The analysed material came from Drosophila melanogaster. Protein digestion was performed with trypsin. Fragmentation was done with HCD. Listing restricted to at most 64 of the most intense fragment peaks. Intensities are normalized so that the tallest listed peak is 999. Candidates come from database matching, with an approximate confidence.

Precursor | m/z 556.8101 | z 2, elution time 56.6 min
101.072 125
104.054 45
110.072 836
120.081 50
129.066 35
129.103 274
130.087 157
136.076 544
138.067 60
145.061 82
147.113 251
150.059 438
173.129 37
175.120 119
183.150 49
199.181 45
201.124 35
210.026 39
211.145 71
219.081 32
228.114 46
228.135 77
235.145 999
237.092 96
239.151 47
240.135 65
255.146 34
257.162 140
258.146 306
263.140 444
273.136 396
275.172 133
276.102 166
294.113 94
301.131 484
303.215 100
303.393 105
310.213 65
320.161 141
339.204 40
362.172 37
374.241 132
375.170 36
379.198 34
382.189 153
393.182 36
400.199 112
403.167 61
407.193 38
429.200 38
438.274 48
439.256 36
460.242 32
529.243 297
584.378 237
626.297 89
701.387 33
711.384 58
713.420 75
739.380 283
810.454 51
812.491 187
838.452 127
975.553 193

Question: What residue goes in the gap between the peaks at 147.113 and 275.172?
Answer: Gap: 128.059 | Match: glutamine (Q) | Residue mass: 128.059

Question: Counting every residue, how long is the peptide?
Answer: The peptide has 9 residues.

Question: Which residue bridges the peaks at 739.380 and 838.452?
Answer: gap=99.072; residue=valine (V); residue mass=99.068

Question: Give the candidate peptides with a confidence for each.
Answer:
#1 HYVEPIVQK, near certain, 99%

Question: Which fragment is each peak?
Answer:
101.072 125 immonium Q
104.054 45 ?
110.072 836 immonium H
120.081 50 ?
129.066 35 ?
129.103 274 y1-18
130.087 157 y1-17
136.076 544 immonium Y
138.067 60 ?
145.061 82 ?
147.113 251 y1
150.059 438 ?
173.129 37 ?
175.120 119 ?
183.150 49 int(PI-28)
199.181 45 ?
201.124 35 ?
210.026 39 ?
211.145 71 int(PI)
219.081 32 ?
228.114 46 ?
228.135 77 int(VQ)
235.145 999 int(YV-28)
237.092 96 ?
239.151 47 ?
240.135 65 ?
255.146 34 ?
257.162 140 y2-18
258.146 306 y2-17
263.140 444 int(YV)
273.136 396 a2
275.172 133 y2
276.102 166 ?
294.113 94 ?
301.131 484 b2
303.215 100 ?
303.393 105 ?
310.213 65 int(PIV)
320.161 141 ?
339.204 40 ?
362.172 37 ?
374.241 132 y3
375.170 36 ?
379.198 34 ?
382.189 153 b3-18
393.182 36 ?
400.199 112 b3
403.167 61 ?
407.193 38 ?
429.200 38 ?
438.274 48 int(PIVQ)
439.256 36 int(VEPI)
460.242 32 ?
529.243 297 b4
584.378 237 y5
626.297 89 b5
701.387 33 ?
711.384 58 a6
713.420 75 y6
739.380 283 b6
810.454 51 a7
812.491 187 y7
838.452 127 b7
975.553 193 y8

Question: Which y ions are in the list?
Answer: y1, y2, y3, y5, y6, y7 and y8.

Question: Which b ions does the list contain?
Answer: b2, b3, b4, b5, b6 and b7.